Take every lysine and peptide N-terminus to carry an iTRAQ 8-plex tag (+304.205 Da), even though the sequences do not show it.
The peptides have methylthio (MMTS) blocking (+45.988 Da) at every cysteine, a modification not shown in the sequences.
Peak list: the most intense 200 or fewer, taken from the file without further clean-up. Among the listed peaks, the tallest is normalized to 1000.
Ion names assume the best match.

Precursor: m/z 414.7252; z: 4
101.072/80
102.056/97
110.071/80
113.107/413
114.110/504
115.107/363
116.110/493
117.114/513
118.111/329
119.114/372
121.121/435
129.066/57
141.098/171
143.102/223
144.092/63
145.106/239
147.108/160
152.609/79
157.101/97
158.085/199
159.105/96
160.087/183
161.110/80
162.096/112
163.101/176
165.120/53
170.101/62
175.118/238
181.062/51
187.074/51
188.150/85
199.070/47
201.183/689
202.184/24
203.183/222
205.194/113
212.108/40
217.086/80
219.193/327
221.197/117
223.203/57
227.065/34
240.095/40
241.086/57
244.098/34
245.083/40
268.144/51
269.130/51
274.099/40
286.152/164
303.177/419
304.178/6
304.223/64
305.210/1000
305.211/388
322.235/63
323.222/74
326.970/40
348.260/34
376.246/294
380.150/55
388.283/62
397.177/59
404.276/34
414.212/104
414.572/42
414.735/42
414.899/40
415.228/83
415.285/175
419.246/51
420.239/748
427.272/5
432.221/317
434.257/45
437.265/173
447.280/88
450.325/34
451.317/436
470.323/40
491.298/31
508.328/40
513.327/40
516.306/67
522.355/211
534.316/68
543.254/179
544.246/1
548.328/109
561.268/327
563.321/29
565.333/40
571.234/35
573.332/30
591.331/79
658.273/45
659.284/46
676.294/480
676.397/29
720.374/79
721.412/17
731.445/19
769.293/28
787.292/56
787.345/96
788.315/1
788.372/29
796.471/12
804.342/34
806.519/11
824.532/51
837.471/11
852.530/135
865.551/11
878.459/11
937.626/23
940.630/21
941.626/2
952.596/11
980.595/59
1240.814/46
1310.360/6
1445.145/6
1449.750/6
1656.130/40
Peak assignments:
175.118: y1 +R
303.177: y2 +Q
432.221: y3 +E
561.268: y4 +E
676.294: y5 +D
804.342: y6 +Q
420.239: b1 +D
852.530: b2 +K
980.595: b3 +Q
286.152: y2-17
414.212: y3-18
543.254: y4-18
544.246: y4-17
658.273: y5-18
824.532: a2
952.596: a3
676.397: internal-KQD
102.056: immonium E
305.211: cleaved tag
113.107: reporter ion
114.110: reporter ion
115.107: reporter ion
116.110: reporter ion
117.114: reporter ion
118.111: reporter ion
119.114: reporter ion
121.121: reporter ion
304.178: y2+i
Interpretation: DKQDEEQR - confident
Formula: C54[13C]14H114N20[15N]2O25
Calculated monoisotopic mass: 1654.8736 Da
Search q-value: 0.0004
Protein match: Calreticulin (CALR, P27797)
Location: 359-366
Protein's organism: Homo sapiens

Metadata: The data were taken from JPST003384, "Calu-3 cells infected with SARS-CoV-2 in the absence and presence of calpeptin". The biological source of the sample is Homo sapiens. Recorded for this sample: strain: Calu-3; material: cells. Digestion protease: trypsin. Spectra from TripleTOF 5600.